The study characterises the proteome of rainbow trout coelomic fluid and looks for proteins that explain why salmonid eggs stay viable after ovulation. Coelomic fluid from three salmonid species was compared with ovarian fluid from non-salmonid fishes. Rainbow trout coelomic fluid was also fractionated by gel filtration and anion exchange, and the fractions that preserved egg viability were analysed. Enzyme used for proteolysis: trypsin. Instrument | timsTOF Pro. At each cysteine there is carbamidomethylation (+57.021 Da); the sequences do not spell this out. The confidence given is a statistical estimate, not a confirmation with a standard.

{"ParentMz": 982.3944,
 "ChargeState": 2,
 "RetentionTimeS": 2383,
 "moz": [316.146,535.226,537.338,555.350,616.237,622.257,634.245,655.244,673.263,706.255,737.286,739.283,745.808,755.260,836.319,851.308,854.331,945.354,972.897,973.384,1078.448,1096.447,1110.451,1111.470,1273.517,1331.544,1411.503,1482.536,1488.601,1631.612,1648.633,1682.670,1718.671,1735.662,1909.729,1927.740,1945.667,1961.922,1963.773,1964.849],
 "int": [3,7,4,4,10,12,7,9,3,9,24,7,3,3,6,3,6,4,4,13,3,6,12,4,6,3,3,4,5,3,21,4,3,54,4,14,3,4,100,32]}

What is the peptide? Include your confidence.
EVSCGTGYELMDSNNCK (prob. 0.99)

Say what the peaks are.
316.146 is b_3; 535.226 is y_4; 616.237 is b_6-H2O; 622.257 is y_5; 634.245 is b_6; 673.263 is b_7-H2O; 737.286 is y_6; 836.319 is b_8-H2O; 854.331 is b_8; 973.384 is precursor-H2O^2+; 1078.448 is b_10-H2O; 1096.447 is b_10; 1110.451 is y_9; 1273.517 is y_10; 1488.601 is y_13; 1631.612 is y_14-NH3; 1648.633 is y_14; 1735.662 is y_15; 1963.773 is precursor

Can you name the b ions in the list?
b3, b6, b8 and b10.